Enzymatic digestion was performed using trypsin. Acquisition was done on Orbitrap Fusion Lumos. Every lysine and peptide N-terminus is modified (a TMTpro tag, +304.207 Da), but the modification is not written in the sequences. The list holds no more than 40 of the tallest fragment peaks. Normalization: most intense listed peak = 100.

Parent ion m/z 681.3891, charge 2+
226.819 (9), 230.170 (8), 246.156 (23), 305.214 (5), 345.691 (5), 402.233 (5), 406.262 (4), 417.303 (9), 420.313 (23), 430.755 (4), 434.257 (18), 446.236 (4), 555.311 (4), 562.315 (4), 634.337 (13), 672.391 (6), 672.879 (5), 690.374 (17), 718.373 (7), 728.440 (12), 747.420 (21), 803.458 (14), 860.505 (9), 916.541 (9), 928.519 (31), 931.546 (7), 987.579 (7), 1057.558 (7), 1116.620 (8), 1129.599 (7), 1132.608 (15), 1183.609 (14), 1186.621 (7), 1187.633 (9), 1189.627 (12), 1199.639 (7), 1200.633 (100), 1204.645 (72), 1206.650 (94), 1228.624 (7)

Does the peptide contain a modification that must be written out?
The answer is no.

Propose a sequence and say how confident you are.
EQQLLAEAR 99%

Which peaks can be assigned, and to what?
246.16: y2 | 305.21: intact tag | 406.26: a1 | 434.26: b1 | 446.24: y4 | 562.32: b2 | 672.88: prec-NH3 2+ | 690.37: b3 | 803.46: b4 | 916.54: b5 | 928.52: y8 | 987.58: b6 | 1116.62: b7
Probable second peptide in the scan: EAEIIAQAGR [z=2] - 634.34: b3 | 728.44: y7 | 747.42: b4 | 860.51: b5 | 931.55: b6